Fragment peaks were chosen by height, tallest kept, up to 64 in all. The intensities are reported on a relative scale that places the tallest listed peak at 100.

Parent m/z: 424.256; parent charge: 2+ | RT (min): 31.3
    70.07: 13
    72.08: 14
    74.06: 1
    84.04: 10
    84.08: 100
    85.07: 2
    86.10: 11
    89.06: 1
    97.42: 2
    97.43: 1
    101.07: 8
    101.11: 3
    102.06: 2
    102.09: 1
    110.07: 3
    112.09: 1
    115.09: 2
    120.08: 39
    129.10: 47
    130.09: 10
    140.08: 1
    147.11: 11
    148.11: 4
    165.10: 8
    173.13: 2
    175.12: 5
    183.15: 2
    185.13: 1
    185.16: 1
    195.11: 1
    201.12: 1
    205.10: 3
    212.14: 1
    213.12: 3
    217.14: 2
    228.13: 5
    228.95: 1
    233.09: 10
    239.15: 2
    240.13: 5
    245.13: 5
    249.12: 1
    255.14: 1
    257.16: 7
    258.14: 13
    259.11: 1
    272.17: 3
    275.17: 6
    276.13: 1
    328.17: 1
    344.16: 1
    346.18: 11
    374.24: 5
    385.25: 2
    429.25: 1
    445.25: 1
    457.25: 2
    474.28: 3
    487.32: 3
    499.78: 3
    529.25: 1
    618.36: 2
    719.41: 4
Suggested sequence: KTMLVQK
Match probability: 0.99
Mods: none
Monoisotopic mass: 846.4997 Da
Intensity explained: 67%
Species: Homo sapiens
Neutral mass: 846.497 Da
Peak identities:
    70.07: 13 ?
    72.08: 14 immonium V
    74.06: 1 immonium T
    84.04: 10 immonium Q-NH3
    84.08: 100 immonium K-NH3
    85.07: 2 ?
    86.10: 11 immonium L/I
    89.06: 1 ?
    97.42: 2 ?
    97.43: 1 ?
    101.07: 8 immonium Q
    101.11: 3 a1
    102.06: 2 ?
    102.09: 1 ?
    110.07: 3 ?
    112.09: 1 ?
    115.09: 2 ?
    120.08: 39 ?
    129.10: 47 y1-H2O
    130.09: 10 y1-NH3
    140.08: 1 ?
    147.11: 11 y1
    148.11: 4 ?
    165.10: 8 ?
    173.13: 2 ?
    175.12: 5 ?
    183.15: 2 ?
    185.13: 1 ?
    185.16: 1 ?
    195.11: 1 ?
    201.12: 1 ?
    205.10: 3 ?
    212.14: 1 b2-H2O
    213.12: 3 b2-NH3
    217.14: 2 ?
    228.13: 5 ?
    228.95: 1 ?
    233.09: 10 ?
    239.15: 2 ?
    240.13: 5 ?
    245.13: 5 ?
    249.12: 1 ?
    255.14: 1 ?
    257.16: 7 y2-H2O
    258.14: 13 y2-NH3
    259.11: 1 ?
    272.17: 3 ?
    275.17: 6 y2
    276.13: 1 ?
    328.17: 1 int TML-H2O
    344.16: 1 b3-NH3
    346.18: 11 int TML
    374.24: 5 y3
    385.25: 2 ?
    429.25: 1 ?
    445.25: 1 int TMLV
    457.25: 2 b4-NH3
    474.28: 3 b4
    487.32: 3 y4
    499.78: 3 ?
    529.25: 1 ?
    618.36: 2 y5
    719.41: 4 y6

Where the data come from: Organism: Homo sapiens. Cleaved with trypsin. Mass spectrometer Q Exactive, fragmentation HCD.